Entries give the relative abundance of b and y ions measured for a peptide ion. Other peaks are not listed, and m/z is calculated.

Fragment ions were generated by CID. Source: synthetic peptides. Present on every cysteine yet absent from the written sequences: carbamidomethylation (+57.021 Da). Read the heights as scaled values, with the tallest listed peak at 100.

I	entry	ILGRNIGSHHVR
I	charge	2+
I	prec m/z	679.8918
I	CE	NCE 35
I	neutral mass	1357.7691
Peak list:
227.175 ... 4 = b2 / 274.187 ... 17 = y2 / 411.246 ... 35 = y3
440.298 ... 30 = b4 / 460.246 ... 17 = y8 2+ / 474.772 ... 9 = b9 2+
538.297 ... 17 = y9 2+ / 543.302 ... 100 = b10 2+ / 548.305 ... 30 = y4
554.341 ... 17 = b5 / 566.808 ... 17 = y10 2+ / 592.836 ... 87 = b11 2+
623.350 ... 26 = y11 2+ / 635.337 ... 35 = y5 / 667.425 ... 22 = b6
692.359 ... 61 = y6 / 724.446 ... 13 = b7 / 805.443 ... 48 = y7
811.478 ... 17 = b8 / 919.486 ... 83 = y8 / 948.537 ... 91 = b9
1085.596 ... 26 = b10 / 1132.608 ... 13 = y10 / 1184.665 ... 87 = b11

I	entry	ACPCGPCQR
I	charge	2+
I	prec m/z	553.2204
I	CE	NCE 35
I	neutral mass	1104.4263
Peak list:
232.075 ... 9 = b2 / 437.687 ... 100 = y7 2+ / 489.158 ... 2 = b4
517.702 ... 2 = y8 2+ / 546.180 ... 1 = b5 / 560.261 ... 2 = y4
617.282 ... 4 = y5 / 874.366 ... 48 = y7

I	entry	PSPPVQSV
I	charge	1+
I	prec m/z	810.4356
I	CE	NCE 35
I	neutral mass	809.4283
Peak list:
478.266 ... 4 = b5 / 529.298 ... 3 = y5 / 606.325 ... 10 = b6
626.351 ... 100 = y6 / 693.357 ... 6 = b7 / 713.383 ... 3 = y7

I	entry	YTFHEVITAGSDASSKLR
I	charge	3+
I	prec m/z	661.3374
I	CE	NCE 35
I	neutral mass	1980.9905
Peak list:
252.169 ... 3 = y4 2+ / 265.118 ... 3 = b2 / 288.203 ... 8 = y2
295.685 ... 5 = y5 2+ / 331.203 ... 8 = y6 2+ / 339.648 ... 3 = b5 2+
388.717 ... 3 = y7 2+ / 412.187 ... 3 = b3 / 416.298 ... 5 = y3
432.233 ... 12 = y8 2+ / 445.724 ... 4 = b7 2+ / 460.743 ... 8 = y9 2+
496.248 ... 20 = b8 2+ / 503.330 ... 15 = y4 / 531.766 ... 7 = b9 2+
546.786 ... 12 = y11 2+ / 549.246 ... 9 = b4 / 560.277 ... 7 = b10 2+
590.362 ... 24 = y5 / 603.328 ... 19 = y12 2+ / 652.862 ... 100 = y13 2+
678.288 ... 7 = b5 / 696.825 ... 18 = b13 2+ / 717.383 ... 15 = y14 2+
740.341 ... 5 = b14 2+ / 776.426 ... 9 = y7 / 777.357 ... 14 = b6
783.857 ... 5 = b15 2+ / 785.913 ... 27 = y15 2+ / 847.905 ... 7 = b16 2+
859.447 ... 25 = y16 2+ / 863.458 ... 16 = y8 / 890.441 ... 20 = b7
904.447 ... 4 = b17 2+ / 909.971 ... 3 = y17 2+ / 920.480 ... 14 = y9
991.488 ... 10 = b8 / 1062.526 ... 7 = b9 / 1092.564 ... 2 = y11
1119.547 ... 5 = b10 / 1304.717 ... 1 = y13